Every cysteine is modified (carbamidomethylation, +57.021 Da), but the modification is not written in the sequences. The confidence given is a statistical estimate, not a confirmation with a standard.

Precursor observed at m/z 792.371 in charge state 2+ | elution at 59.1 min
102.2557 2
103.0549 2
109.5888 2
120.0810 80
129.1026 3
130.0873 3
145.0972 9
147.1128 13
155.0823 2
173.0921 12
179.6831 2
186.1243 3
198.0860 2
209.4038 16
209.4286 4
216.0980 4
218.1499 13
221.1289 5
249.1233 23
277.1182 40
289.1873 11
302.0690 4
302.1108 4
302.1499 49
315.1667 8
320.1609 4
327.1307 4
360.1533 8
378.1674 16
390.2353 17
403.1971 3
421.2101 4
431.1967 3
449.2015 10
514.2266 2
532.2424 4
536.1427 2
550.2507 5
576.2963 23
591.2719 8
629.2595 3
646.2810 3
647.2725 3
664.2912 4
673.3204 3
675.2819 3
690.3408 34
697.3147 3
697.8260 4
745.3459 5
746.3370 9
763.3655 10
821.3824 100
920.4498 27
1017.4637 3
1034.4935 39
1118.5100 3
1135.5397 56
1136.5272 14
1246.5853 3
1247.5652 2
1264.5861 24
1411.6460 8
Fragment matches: 147.1128 y1, 218.1499 y2, 289.1873 y3, 390.2353 y4, 576.2963 y6, 690.3408 y7, 821.3824 y8, 920.4498 y9, 1034.4935 y10, 1135.5397 y11, 1264.5861 y12, 1411.6460 y13, 173.0921 b2, 320.1609 b3, 449.2015 b4, 550.2507 b5, 664.2912 b6, 763.3655 b7, 129.1026 y1-H2O, 130.0873 y1-NH3, 673.3204 y7-NH3, 1017.4637 y10-NH3, 1118.5100 y11-NH3, 1247.5652 y12-NH3, 155.0823 b2-H2O, 302.1499 b3-H2O, 431.1967 b4-H2O, 532.2424 b5-H2O, 646.2810 b6-H2O, 647.2725 b6-NH3, 745.3459 b7-H2O, 746.3370 b7-NH3, 145.0972 a2, 421.2101 a4, 198.0860 internal-TN-H2O, 216.0980 internal-TN, 221.1289 internal-TF-CO, 249.1233 internal-TF, 277.1182 internal-FE, 315.1667 internal-TNV, 360.1533 internal-TFE-H2O, 378.1674 internal-TFE, 120.0810 imm(F)
Proposed peptide: ATFETNVMNGETAAK
Probability correct: 99%
Modified residues: none; Matched intensity: 89%; Bond coverage: 12 of 14; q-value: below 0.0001; Protein match: Phosphate-binding protein (BSQ49_08580, A0A3Q8CYY4); Precursor neutral mass: 1582.727 Da; Residues whose order the peaks leave open: A1-T2, G10-E11

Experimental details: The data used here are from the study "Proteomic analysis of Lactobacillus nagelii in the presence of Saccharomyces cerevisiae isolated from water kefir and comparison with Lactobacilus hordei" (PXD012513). The sample: organism: Liquorilactobacillus hordei; strain: TMW 1.1822; material: whole culture cells; treatment: none (single culture); time: 10 hour; medium: water kefir medium. The proteins were cleaved with trypsin. Fragmentation by HCD; spectra measured on Q Exactive HF.